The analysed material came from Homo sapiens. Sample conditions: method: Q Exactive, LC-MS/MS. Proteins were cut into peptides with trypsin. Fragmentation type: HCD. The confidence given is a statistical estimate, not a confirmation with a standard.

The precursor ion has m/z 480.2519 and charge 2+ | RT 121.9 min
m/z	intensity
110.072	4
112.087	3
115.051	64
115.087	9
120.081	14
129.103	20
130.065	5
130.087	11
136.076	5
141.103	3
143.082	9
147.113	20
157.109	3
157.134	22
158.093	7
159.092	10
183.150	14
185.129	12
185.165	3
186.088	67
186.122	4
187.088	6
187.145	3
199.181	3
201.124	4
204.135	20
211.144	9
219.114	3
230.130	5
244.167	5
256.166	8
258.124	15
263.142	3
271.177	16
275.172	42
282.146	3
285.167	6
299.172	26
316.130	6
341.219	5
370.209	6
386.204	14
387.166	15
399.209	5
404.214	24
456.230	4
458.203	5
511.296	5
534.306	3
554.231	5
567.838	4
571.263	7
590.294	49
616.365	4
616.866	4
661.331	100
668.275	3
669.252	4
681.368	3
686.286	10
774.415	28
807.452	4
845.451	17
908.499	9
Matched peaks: y6 (661.33), b2 (186.09), b1 (115.05), y5 (590.29), y3 (275.17), y7 (774.42), b3 (299.17), y4 (404.21), int. AI-CO (157.13), y1-H2O (129.10), y1 (147.11), y2 (204.14), y8 (845.45), a3 (271.18), int. AWE (387.17), int. AW (258.12), y4-H2O (386.20), int. AI (185.13), y1-NH3 (130.09), Imm-W (159.09), int. AIA (256.17), a2 (158.09), b4 (370.21), int. WE (316.13), int. AW-CO (230.13), int. AWEA (458.20), y2-H2O (186.12)
Peptide matches:
#1 (+43.01)-AAIAWEAGK, 0.99
PTMs: carbamylation on the N-terminus
Calculated monoisotopic mass: 958.4872 Da
Error: +2.1 ppm
Matched intensity: 77%
Cleavages seen: 8 of 8
From protein: All-trans-retinol dehydrogenase [NAD(+)] ADH4 (ADH4, P08319)
Observed mass: 958.489 Da